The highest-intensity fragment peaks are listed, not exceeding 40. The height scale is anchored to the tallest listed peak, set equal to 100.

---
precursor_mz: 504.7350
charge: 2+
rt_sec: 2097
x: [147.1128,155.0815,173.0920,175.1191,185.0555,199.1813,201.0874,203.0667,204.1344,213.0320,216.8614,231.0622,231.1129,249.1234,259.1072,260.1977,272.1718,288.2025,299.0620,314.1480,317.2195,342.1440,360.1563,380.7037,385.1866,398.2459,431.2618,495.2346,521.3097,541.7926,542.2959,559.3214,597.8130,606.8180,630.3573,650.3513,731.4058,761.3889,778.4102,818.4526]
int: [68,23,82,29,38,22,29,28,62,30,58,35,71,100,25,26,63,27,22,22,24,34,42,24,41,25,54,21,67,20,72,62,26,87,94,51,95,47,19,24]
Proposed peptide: DDQEGGFIK
Confidence: confident, 99%
Modified residues: none; Formula: C43H65N11O17; Intensity explained: 20%; Bonds covered: 5 of 8; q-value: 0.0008; Protein's organism: Bos taurus; Residues whose order the peaks leave open: G5-F7
Fragment assignments: 147.1128: y1; 260.1977: y2; 521.3097: y5; 650.3513: y6; 778.4102: y7; 231.0622: b2; 761.3889: y7-NH3; 380.7037: y7-H2O++; 203.0667: a2

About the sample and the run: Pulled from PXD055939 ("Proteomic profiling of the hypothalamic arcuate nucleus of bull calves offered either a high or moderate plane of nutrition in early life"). Species sampled: Bos taurus. The sample: material: hypothalamic arcuate nucleus. Digestion enzyme: trypsin. Measured on Q Exactive HF (HCD).